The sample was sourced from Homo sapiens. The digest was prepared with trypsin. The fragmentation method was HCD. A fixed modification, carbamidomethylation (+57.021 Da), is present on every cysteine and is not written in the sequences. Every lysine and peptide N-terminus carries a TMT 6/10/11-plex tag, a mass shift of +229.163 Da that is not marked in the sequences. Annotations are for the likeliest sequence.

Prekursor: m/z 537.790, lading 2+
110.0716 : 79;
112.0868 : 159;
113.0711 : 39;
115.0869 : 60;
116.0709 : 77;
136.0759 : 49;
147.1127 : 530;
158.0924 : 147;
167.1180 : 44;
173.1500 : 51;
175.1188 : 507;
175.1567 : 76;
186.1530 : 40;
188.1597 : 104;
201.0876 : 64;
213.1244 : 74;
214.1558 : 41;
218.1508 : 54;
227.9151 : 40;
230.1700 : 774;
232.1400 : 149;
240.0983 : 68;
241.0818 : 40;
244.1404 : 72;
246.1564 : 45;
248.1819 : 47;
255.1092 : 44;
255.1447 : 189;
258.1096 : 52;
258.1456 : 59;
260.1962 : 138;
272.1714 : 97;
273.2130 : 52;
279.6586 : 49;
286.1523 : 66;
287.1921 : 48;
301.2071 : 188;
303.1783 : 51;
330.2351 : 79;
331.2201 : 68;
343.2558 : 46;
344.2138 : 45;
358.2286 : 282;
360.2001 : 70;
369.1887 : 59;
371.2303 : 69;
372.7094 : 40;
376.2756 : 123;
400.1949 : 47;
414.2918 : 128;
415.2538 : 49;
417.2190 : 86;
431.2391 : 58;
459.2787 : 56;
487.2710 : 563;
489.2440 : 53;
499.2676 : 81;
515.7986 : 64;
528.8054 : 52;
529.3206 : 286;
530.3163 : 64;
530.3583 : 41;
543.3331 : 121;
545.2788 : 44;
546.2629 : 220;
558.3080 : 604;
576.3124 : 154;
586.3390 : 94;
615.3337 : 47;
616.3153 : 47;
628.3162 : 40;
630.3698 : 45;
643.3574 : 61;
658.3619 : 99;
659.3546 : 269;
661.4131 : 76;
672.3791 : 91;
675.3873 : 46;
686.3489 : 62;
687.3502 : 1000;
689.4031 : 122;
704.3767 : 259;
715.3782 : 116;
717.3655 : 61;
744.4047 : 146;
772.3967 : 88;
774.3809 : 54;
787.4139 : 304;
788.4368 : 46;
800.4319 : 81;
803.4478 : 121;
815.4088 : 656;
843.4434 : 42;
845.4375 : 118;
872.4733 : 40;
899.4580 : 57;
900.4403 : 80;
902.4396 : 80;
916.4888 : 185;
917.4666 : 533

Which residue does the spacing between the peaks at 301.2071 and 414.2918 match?
The spacing comes out at 113.0847. That corresponds to leucine or isoleucine (L/I), residue mass 113.0841.

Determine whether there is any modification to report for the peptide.
Nope.

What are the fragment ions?
175.12 is y1+ | 303.18 is y2+ | 417.22 is y3+ | 546.26 is y4+ | 774.38 is y6+ | 301.21 is b1+ | 414.29 is b2+ | 529.32 is b3+ | 658.36 is b4+ | 772.40 is b5+ | 158.09 is y1-NH3+ | 286.15 is y2-NH3+ | 400.19 is y3-NH3+ | 273.21 is a1+ | 630.37 is a4+ | 744.40 is a5+ | 112.09 is R-NH3 immonium | 230.17 is whole tag

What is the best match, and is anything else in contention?
ALDENQR
Certainty: firm

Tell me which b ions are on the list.
b1, b2, b3, b4 and b5.

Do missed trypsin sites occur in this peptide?
The peptide contains none.

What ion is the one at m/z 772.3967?
You are looking at b5+ at m/z 772.3967, which corresponds to the first 5 residues (ALDEN), charge 1+.

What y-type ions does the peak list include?
y1, y2, y3, y4 and y6.